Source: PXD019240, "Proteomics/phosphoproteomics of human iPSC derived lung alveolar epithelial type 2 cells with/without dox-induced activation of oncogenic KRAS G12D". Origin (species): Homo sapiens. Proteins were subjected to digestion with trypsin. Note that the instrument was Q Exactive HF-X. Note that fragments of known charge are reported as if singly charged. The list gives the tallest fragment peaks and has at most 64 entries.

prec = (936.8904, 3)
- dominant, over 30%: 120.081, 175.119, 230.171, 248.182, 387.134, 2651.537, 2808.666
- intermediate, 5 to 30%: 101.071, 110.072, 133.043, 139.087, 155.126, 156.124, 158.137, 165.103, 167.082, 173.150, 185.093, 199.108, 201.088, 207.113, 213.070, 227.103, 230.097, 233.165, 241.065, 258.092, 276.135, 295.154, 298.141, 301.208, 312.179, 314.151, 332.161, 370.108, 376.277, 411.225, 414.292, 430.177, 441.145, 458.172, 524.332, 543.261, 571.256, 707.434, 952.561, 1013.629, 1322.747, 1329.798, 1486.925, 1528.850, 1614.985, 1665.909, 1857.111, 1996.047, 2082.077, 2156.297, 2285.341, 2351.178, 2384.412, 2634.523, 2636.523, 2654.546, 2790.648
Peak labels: y1 (175.119) | y2 (312.179) | y4 (524.332) | y8 (952.561) | y11 (1322.747) | b1 (301.208) | b2 (414.292) | b7 (1486.925) | b8 (1614.985) | b10 (1857.111) | b13 (2156.297) | b14 (2285.341) | b15 (2384.412) | y2-NH3 (295.154) | precursor (2808.666) | Imm-Q (101.071) | Imm-H (110.072) | intact tag (230.171)
Match: [+229.1629]-ALK[+229.1629]ENK[+229.1629]DQLESVLEVLHR
Posterior probability: 99%
Also possible: none
Explained intensity: 36%; Backbone bonds with an ion: 10 of 17; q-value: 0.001; From protein: Pleckstrin homology domain-containing family A member 7 (PLEKHA7, Q6IQ23); Taxon: Homo sapiens; Neutral mass: 2807.649 Da